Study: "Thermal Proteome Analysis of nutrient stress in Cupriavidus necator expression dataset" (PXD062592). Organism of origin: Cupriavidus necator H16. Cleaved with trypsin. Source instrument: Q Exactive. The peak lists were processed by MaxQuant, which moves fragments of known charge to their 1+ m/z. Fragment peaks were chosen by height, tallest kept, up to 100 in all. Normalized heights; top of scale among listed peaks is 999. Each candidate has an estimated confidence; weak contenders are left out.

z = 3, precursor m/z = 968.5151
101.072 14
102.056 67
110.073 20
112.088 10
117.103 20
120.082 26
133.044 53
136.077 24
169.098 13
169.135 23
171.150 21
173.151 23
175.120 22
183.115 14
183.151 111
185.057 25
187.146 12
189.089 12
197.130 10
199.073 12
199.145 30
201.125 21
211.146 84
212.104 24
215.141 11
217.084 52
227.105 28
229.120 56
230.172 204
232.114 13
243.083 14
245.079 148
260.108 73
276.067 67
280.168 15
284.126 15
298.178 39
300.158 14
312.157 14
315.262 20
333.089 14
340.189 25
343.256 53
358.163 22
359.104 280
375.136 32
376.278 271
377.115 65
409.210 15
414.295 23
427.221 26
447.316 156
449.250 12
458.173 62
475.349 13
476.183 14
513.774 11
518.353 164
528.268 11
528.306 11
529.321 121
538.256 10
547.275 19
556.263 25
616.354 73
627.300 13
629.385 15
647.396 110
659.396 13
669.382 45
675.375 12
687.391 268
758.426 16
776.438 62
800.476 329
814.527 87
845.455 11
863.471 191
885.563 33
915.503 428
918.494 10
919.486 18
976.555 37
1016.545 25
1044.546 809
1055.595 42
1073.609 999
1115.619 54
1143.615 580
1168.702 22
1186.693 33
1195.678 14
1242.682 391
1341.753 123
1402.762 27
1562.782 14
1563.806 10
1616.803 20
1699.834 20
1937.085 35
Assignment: (+229.16)-IADSALDEVVVC(+57.02)DTIPLSEEAAK(+229.16)
Assignment confidence: firm, 99%
Other contenders: none close
Modifications: a TMT 6/10/11-plex tag on the N-terminus, carbamidomethylation on C12 and a TMT 6/10/11-plex tag on K23
Monoisotopic mass: 2902.5251 Da
Precursor mass error: -0.6 ppm
Share of listed intensity explained: 90%
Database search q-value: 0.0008
Precursor neutral mass: 2902.523 Da
Order not fixed by the main ion series: none
Explained peaks: [(376.278, "y1"), (447.316, "y2"), (518.353, "y3"), (647.396, "y4"), (776.438, "y5"), (863.471, "y6"), (976.555, "y7"), (1073.609, "y8"), (1186.693, "y9"), (1402.762, "y11"), (343.256, "b1"), (414.295, "b2"), (529.321, "b3"), (616.354, "b4"), (687.391, "b5"), (800.476, "b6"), (915.503, "b7"), (1044.546, "b8"), (1143.615, "b9"), (1242.682, "b10"), (1341.753, "b11"), (1616.803, "b13"), (629.385, "y4-18"), (758.426, "y5-18"), (845.455, "y6-18"), (1055.595, "y8-18"), (528.306, "y8-18^2"), (669.382, "b5-18"), (315.262, "a1"), (659.396, "a5"), (1016.545, "a8"), (1115.619, "a9"), (171.150, "int. VV-28"), (183.115, "int. LS-18"), (183.151, "int. IP-28"), (187.146, "int. TI-28"), (189.089, "int. DT-28"), (197.130, "int. TI-18"), (199.073, "int. DT-18"), (199.145, "int. VV"), (201.125, "int. LS"), (211.146, "int. IP"), (215.141, "int. TI"), (217.084, "int. DT"), (229.120, "int. LD"), (232.114, "int. VC(+57.02)-28"), (245.079, "int. DE"), (260.108, "int. VC(+57.02)"), (276.067, "int. C(+57.02)D"), (280.168, "int. PLS-18"), (298.178, "int. PLS"), (300.158, "int. ALD"), (358.163, "int. LDE"), (359.104, "int. C(+57.02)DT-18"), (375.136, "int. VC(+57.02)D"), (377.115, "int. C(+57.02)DT"), (427.221, "int. DTIP"), (476.183, "int. VC(+57.02)DT"), (556.263, "int. PLSEE"), (627.300, "int. PLSEEA"), (102.056, "imm. E"), (133.044, "imm. C(cam)"), (230.172, "intact tag")]